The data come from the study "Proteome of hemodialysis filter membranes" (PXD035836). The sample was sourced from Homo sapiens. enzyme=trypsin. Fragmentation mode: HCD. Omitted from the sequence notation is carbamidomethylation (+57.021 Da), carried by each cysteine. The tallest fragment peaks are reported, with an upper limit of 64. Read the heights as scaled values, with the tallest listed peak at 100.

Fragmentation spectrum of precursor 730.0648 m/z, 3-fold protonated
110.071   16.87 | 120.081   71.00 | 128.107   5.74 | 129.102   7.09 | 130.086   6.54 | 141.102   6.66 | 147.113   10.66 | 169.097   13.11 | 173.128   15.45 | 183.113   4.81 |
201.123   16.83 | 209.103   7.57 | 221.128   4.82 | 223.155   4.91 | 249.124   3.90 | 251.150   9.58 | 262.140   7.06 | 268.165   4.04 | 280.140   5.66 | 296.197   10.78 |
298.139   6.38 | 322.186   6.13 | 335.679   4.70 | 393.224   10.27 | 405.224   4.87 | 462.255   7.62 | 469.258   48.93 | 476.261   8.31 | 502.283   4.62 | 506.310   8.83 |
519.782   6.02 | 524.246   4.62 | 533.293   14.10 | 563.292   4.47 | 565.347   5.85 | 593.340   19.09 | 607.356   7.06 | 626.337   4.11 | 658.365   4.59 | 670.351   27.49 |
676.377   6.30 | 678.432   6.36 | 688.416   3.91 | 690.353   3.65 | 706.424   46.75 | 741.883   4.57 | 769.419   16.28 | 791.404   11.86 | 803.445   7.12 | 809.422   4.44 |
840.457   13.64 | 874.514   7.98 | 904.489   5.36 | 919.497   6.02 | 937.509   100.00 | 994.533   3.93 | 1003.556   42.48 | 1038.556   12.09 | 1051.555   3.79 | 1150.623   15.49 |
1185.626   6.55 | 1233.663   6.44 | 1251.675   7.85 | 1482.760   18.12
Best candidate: VTLAAHLPAEFTPAVHASLDK (high)
PTMs: none
Elemental formula: C100H158N26O29
Precursor error: +1.7 ppm
Matched intensity: 91%
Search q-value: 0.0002
Protein's organism: Homo sapiens
Order not shown by the fragments: V1-T2, L3-H6, P8-A9, S18-L19
Peak identities:
110.071   16.87 (H immonium) | 120.081   71.00 (F immonium) | 128.107   5.74 (?) | 129.102   7.09 (y1-18) | 130.086   6.54 (y1-17) | 141.102   6.66 (internal PA-28) | 147.113   10.66 (y1) | 169.097   13.11 (internal PA) | 173.128   15.45 (a2) | 183.113   4.81 (b2-18) |
201.123   16.83 (b2) | 209.103   7.57 (internal AH) | 221.128   4.82 (internal FT-28) | 223.155   4.91 (internal HL-28) | 249.124   3.90 (internal FT) | 251.150   9.58 (internal HL) | 262.140   7.06 (y2) | 268.165   4.04 (internal PAV) | 280.140   5.66 (internal AAH) | 296.197   10.78 (b3-18) |
298.139   6.38 (internal PAE) | 322.186   6.13 (internal AHL) | 335.679   4.70 (y6(2+)) | 393.224   10.27 (internal LAAH) | 405.224   4.87 (internal PAVH) | 462.255   7.62 (y4) | 469.258   48.93 (y9(2+)) | 476.261   8.31 (internal PAVHA) | 502.283   4.62 (b10(2+)) | 506.310   8.83 (?) |
519.782   6.02 (y10(2+)) | 524.246   4.62 (?) | 533.293   14.10 (y5) | 563.292   4.47 (internal PAVHAS) | 565.347   5.85 (a6) | 593.340   19.09 (b6) | 607.356   7.06 (?) | 626.337   4.11 (b12(2+)) | 658.365   4.59 (?) | 670.351   27.49 (y6) |
676.377   6.30 (?) | 678.432   6.36 (a7) | 688.416   3.91 (b7-18) | 690.353   3.65 (?) | 706.424   46.75 (b7) | 741.883   4.57 (y14(2+)) | 769.419   16.28 (y7) | 791.404   11.86 (?) | 803.445   7.12 (?) | 809.422   4.44 (?) |
840.457   13.64 (y8) | 874.514   7.98 (b9) | 904.489   5.36 (?) | 919.497   6.02 (y9-18) | 937.509   100.00 (y9) | 994.533   3.93 (y19(2+)) | 1003.556   42.48 (b10) | 1038.556   12.09 (y10) | 1051.555   3.79 (?) | 1150.623   15.49 (b11) |
1185.626   6.55 (y11) | 1233.663   6.44 (b12-18) | 1251.675   7.85 (b12) | 1482.760   18.12 (y14)